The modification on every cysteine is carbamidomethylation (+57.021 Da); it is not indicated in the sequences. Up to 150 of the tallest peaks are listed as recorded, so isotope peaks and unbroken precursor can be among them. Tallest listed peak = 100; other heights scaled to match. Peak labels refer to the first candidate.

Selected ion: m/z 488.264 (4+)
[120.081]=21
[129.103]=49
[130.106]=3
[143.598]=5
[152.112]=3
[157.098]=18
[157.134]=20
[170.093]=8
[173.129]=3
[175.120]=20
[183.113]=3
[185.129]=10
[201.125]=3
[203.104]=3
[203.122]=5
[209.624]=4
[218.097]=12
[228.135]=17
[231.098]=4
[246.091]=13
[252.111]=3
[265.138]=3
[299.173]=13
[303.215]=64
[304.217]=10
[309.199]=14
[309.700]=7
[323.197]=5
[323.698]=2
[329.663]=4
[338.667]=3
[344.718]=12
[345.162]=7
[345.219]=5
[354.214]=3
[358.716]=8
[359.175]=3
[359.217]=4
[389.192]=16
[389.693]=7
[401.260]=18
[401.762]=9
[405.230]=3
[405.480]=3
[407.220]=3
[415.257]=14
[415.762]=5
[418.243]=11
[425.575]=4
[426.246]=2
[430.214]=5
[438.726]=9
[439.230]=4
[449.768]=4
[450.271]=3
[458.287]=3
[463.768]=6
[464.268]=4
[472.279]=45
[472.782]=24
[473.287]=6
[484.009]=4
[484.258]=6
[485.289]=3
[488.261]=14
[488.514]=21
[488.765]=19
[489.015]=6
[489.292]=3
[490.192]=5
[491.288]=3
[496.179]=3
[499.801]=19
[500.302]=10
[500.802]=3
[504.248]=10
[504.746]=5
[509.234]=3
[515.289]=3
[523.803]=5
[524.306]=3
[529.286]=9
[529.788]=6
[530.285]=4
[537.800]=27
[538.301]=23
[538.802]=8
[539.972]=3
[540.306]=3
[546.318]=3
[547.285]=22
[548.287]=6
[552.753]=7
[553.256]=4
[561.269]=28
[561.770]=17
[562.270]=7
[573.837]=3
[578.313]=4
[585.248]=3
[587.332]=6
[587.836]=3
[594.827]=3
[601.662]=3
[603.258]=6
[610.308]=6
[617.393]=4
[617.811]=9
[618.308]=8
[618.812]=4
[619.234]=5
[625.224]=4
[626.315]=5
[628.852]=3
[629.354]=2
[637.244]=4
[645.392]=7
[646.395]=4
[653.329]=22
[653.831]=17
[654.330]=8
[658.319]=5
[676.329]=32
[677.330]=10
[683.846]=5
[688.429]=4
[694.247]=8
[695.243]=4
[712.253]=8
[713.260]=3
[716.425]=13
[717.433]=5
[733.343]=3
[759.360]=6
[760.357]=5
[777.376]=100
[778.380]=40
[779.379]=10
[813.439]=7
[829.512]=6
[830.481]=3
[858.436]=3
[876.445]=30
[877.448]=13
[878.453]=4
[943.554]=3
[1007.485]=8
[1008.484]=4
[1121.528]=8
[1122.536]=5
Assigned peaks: 175.120 y1 +R, 303.215 y2 +K, 152.112 y2 2+, 418.243 y3 +D, 209.624 y3 2+, 547.285 y4 +E, 676.329 y5 +E, 338.667 y5 2+, 777.376 y6 +T, 389.192 y6 2+, 876.445 y7 +V, 438.726 y7 2+, 1007.485 y8 +M, 504.248 y8 2+, 1121.528 y9 +N, 561.269 y9 2+, 617.811 y10 2+ +I, 653.329 y11 2+ +A, 601.662 y16 3+, 546.318 b5, 645.392 b6 +V, 323.197 b6 2+, 716.425 b7 +A, 358.716 b7 2+, 829.512 b8 +I, 415.257 b8 2+, 943.554 b9 +N, 472.279 b9 2+, 537.800 b10 2+ +M, 587.332 b11 2+ +V, 425.575 b12 3+ +T, 143.598 y2-NH3 2+, 265.138 y4-H2O 2+, 658.319 y5-H2O, 329.663 y5-H2O 2+, 759.360 y6-H2O, 858.436 y7-H2O, 430.214 y7-NH3 2+, 552.753 y9-NH3 2+, 529.286 b5-NH3, 463.768 b9-NH3 2+, 628.852 b12-H2O 2+, 617.393 a6, 688.429 a7, 484.009 p-NH3 4+, 488.261 p 4+, 129.103 int. GV-CO, 157.098 int. GV, 157.134 int. AI-CO, 173.129 int. VT-CO, 183.113 int. VT-H2O, 185.129 int. AI, 201.125 int. VT, 203.104 int. TE-CO, 218.097 int. NM-CO, 228.135 int. IN, 231.098 int. TE, 246.091 int. NM, 299.173 int. AIN, 345.162 int. NMV, 359.175 int. INM, 120.081 immonium F, 130.106 int. GV-CO isotope, 304.217 y2 isotope, 323.698 b6 2+ isotope, 359.217 b7 2+ isotope, 389.693 y6 2+ isotope, 415.762 b8 2+ isotope, 439.230 y7 2+ isotope, 464.268 b9-NH3 2+ isotope, 472.782 b9 2+ isotope, 473.287 b9 2+ 2nd isotope, 484.258 p-NH3 4+ isotope, 488.514 p 4+ isotope, 488.765 p 4+ 2nd isotope, 489.015 p 4+ 3rd isotope, 504.746 y8 2+ isotope, 530.285 b5-NH3 isotope, 538.301 b10 2+ isotope, 538.802 b10 2+ 2nd isotope, 548.287 y4 isotope, 553.256 y9-NH3 2+ isotope, 561.770 y9 2+ isotope, 562.270 y9 2+ 2nd isotope, 587.836 b11 2+ isotope, 618.308 y10 2+ isotope, 618.812 y10 2+ 2nd isotope, 629.354 b12-H2O 2+ isotope, 646.395 b6 isotope, 653.831 y11 2+ isotope, 654.330 y11 2+ 2nd isotope, 677.330 y5 isotope, 717.433 b7 isotope, 760.357 y6-H2O isotope, 778.380 y6 isotope, 779.379 y6 2nd isotope, 877.448 y7 isotope, 878.453 y7 2nd isotope, 1008.484 y8 isotope, 1122.536 y9 isotope
Candidate: FGRKGVAINMVTEEDKR
Confidence: 99%
Lower-ranked matches: none
Modifications: none | Elemental formula: C83H140N26O26S | Theoretical neutral mass: 1949.0153 Da | Share of listed intensity explained: 82% | Cleavages seen: 13 of 16 | Protein match: Eukaryotic initiation factor 4A-I (EIF4A1, P60842) | Residues: 366-382 | Species: Homo sapiens

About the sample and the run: Source organism: Homo sapiens. The sample was digested using trypsin. Fragmented by HCD.